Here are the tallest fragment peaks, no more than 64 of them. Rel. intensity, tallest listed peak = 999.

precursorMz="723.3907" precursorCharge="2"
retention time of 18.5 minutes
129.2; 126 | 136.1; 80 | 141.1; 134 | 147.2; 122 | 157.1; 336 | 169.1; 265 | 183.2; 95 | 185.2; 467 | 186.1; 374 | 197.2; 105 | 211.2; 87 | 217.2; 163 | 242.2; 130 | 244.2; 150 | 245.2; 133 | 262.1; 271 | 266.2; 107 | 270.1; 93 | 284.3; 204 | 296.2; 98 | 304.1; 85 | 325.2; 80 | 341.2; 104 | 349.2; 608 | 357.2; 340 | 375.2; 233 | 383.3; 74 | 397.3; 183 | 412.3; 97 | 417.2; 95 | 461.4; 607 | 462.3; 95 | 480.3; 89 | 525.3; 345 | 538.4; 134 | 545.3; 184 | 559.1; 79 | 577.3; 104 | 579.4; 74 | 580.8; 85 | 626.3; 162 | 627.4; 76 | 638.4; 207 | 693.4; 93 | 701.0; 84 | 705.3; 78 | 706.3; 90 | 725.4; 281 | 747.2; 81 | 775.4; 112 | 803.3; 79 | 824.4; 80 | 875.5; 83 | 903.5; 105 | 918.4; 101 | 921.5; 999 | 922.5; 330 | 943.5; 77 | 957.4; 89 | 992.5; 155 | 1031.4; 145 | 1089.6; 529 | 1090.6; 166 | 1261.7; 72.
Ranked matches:
1) LAGDPAPVVNDIHK [0.99]
Modifications: none; Error: -0.4 ppm; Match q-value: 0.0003; Residues whose order the peaks leave open: L1-A2, N10-D11
Labelled peaks: 129.2 y1-H2O, 147.2 y1, 157.1 a2, 185.2 b2, 242.2 b3, 266.2 y2-H2O, 284.3 y2, 357.2 b4, 397.3 y3, 461.4 y8++, 525.3 b6, 545.3 y10++, 626.3 y5, 627.4 y5 isotope, 693.4 a8, 725.4 y6, 824.4 y7, 903.5 y8-H2O, 921.5 y8, 922.5 y8 isotope, 992.5 y9, 1089.6 y10, 1090.6 y10 isotope, 1261.7 y12

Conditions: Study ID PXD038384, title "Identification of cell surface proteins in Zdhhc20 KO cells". The sample originates from Mus musculus. Protease for the digest: trypsin. Note that the data were acquired on Orbitrap Fusion Lumos with HCD fragmentation. Expect fragment mass errors of up to 0.5 m/z.